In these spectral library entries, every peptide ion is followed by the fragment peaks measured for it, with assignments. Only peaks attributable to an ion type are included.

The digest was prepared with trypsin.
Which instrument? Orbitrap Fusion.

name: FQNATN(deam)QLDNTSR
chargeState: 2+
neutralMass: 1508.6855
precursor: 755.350
productMz: [1234.562, 276.134, 1049.484, 948.437, 1120.520, 833.410, 592.269, 705.353, 477.241, 259.107, 390.177, 1217.544, 461.214, 262.151, 186.088, 158.092, 1216.556, 175.119, 816.391, 373.151, 287.137, 544.246, 1102.517, 314.146, 433.222, 1345.593, 609.278, 444.185, 248.138, 363.196, 562.260, 243.109]
int: [100, 91, 88, 56, 45, 42, 38, 36, 32, 30, 30, 16, 15, 12, 10, 10, 10, 9, 8, 6, 6, 6, 6, 6, 6, 6, 5, 5, 5, 5, 4, 4]
ann: ["y11", "b2", "y9", "y8", "y10", "y7", "y5", "y6", "y4", "b2-NH3", "b3", "y11-NH3", "b4", "y2", "int NA", "y1-NH3", "y11-H2O", "y1", "y7-NH3", "b3-NH3", "int NAT", "b5-H2O", "y10-H2O", "int QNA", "a4", "y12-NH3", "y11-NH3++", "b4-NH3", "a2", "y3", "b5", "int QN"]
Posterior probability: 99%